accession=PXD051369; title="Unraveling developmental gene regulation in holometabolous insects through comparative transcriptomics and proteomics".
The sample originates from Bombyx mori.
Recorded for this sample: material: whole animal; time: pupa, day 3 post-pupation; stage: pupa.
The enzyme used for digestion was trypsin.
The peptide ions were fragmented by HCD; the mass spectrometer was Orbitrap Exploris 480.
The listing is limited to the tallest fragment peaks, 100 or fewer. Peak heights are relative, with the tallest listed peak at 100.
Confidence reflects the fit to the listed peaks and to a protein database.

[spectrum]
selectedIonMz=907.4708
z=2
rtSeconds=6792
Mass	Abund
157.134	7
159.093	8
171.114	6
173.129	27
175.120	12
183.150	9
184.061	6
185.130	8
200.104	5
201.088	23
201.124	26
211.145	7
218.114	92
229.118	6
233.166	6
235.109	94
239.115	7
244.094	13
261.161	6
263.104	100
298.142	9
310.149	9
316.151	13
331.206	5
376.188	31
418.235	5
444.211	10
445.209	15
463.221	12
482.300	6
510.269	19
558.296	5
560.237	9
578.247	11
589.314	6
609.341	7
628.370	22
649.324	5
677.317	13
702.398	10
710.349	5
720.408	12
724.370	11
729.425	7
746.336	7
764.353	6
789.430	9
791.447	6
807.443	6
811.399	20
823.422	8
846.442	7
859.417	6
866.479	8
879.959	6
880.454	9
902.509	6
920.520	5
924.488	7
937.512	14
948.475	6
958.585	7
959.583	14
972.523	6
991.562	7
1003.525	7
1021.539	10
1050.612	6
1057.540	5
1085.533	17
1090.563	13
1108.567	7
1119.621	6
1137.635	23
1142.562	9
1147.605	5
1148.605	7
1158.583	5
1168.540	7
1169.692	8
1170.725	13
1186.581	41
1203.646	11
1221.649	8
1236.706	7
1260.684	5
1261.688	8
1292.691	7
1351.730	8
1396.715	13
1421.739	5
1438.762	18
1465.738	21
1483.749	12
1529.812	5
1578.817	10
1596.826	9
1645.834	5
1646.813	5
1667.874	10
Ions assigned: 218.114 y2; 418.235 y4; 628.370 y6; 729.425 y7; 866.479 y8; 937.512 y9; 1050.612 y10; 1137.635 y11; 1236.706 y12; 1351.730 y13; 1438.762 y14; 263.104 b2; 376.188 b3; 463.221 b4; 578.247 b5; 677.317 b6; 764.353 b7; 948.475 b9; 1085.533 b10; 1186.581 b11; 1396.715 b13; 1483.749 b14; 1596.826 b15; 1667.874 b16; 200.104 y2-H2O; 201.088 y2-NH3; 1119.621 y11-H2O; 1421.739 y14-NH3; 445.209 b4-H2O; 560.237 b5-H2O; 746.336 b7-H2O; 859.417 b8-H2O; 1465.738 b14-H2O; 1578.817 b15-H2O; 235.109 a2; 649.324 a6; 1057.540 a10; 1158.583 a11; 157.134 internal IA-CO; 173.129 internal LS-CO; 183.150 internal PL-CO; 185.130 internal IA; 201.124 internal LS; 211.145 internal PL; 233.166 internal FL-CO; 239.115 internal HT; 261.161 internal FL; 298.142 internal LSD-H2O; 316.151 internal LSD; 482.300 internal PLSLA
Likeliest peptide: DFLSDVSIAHTPLSLAQ (99%)
Modifications: none
Molecular formula: C81H128N20O27
Intensity explained: 67%
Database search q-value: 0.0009
Source protein: Transferrin (692564, O97158)
Taxon: Bombyx mori
Termini: one end was not made by the enzyme
Order not shown by the fragments: D1-F2, P12-L13